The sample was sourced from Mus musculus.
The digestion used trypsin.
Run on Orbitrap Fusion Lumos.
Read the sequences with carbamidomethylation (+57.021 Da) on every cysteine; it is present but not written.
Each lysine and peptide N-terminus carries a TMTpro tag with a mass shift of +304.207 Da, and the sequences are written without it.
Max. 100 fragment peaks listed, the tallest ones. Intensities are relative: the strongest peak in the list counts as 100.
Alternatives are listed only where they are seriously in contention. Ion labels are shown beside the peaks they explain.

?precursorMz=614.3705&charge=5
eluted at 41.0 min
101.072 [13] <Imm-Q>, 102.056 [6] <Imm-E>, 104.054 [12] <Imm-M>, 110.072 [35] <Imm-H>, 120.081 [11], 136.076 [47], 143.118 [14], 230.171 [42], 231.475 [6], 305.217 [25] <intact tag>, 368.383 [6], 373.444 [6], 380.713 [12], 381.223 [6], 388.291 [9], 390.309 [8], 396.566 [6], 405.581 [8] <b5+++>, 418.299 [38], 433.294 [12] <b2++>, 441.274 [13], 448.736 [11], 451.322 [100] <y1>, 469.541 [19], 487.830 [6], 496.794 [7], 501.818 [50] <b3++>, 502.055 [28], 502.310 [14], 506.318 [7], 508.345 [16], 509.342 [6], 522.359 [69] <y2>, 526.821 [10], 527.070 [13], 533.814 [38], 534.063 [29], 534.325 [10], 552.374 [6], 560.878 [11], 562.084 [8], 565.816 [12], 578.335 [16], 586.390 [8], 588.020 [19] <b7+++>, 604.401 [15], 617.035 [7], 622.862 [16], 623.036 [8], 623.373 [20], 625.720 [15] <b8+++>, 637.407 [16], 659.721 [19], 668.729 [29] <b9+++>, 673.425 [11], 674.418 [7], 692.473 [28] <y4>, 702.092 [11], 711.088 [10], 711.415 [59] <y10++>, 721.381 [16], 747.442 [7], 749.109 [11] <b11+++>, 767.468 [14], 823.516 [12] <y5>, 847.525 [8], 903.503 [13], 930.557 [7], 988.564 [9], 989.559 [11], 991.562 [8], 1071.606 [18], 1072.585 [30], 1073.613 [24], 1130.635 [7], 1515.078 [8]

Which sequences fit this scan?
QKHPDKDLEQLMGIAK (99%)

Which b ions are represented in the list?
b2, b3, b5, b7, b8, b9 and b11.

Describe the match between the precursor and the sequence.
The error is +5.1 ppm, given a calculated m/z of 614.3674.

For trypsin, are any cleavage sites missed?
2 (after K2 and K6).

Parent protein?
Sodium/calcium exchanger 2 (Slc8a2, Q8K596), residues 324 to 339; it is shared, with other genes numbering 1.